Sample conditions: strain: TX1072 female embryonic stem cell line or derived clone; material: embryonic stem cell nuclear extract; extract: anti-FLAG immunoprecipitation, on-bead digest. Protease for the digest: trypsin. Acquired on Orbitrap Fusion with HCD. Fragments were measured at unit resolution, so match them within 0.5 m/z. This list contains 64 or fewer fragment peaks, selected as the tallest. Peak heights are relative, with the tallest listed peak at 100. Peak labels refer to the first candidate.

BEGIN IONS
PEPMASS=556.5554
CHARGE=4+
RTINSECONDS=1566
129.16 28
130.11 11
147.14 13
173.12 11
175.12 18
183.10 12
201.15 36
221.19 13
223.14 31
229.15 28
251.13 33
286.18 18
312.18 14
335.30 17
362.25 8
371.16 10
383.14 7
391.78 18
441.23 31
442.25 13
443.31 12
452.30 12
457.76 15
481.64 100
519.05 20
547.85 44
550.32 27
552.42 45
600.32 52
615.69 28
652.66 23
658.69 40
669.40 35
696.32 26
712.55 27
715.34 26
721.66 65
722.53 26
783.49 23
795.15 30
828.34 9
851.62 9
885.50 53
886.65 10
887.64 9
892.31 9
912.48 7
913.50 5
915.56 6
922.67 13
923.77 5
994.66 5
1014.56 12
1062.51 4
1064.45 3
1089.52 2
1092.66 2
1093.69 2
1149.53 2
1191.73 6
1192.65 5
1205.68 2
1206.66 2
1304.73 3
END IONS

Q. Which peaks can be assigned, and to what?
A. 175.12 [y1+], 221.19 [y3++], 223.14 [a2+], 251.13 [b2+], 286.18 [y2-H2O+], 335.30 [y5++], 362.25 [b3-H2O+], 391.78 [y6++], 441.23 [y3+], 442.25 [y3+ isotope], 481.64 [b13+++], 519.05 [b14+++], 552.42 [parent-H2O++++], 615.69 [b11++ or y16+++], 658.69 [y17+++], 669.40 [y5+], 696.32 [y18+++], 712.55 [b13-H2O++], 721.66 [b13++], 795.15 [y13++], 851.62 [y14++], 892.31 [b16++], 922.67 [y16++], 994.66 [y8+], 1205.68 [y10+], 1206.66 [y10+ isotope]

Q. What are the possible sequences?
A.
#1 HLEAALVKRPNPDILDHER - near certain, 99%

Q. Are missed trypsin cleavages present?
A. Missed cleavages: 1; C-terminal to K8.

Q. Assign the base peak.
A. Peak at m/z 481.64, assigned b13+++: the first 13 residues (HLEAALVKRPNPD), charge 3+.

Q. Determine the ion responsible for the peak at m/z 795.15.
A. mz=795.15; ion=y13++; description=the last 13 residues (VKRPNPDILDHER), charge 2+

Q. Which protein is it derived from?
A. Serine/arginine repetitive matrix protein 2 (Srrm2, Q8BTI8), residues 44 to 62.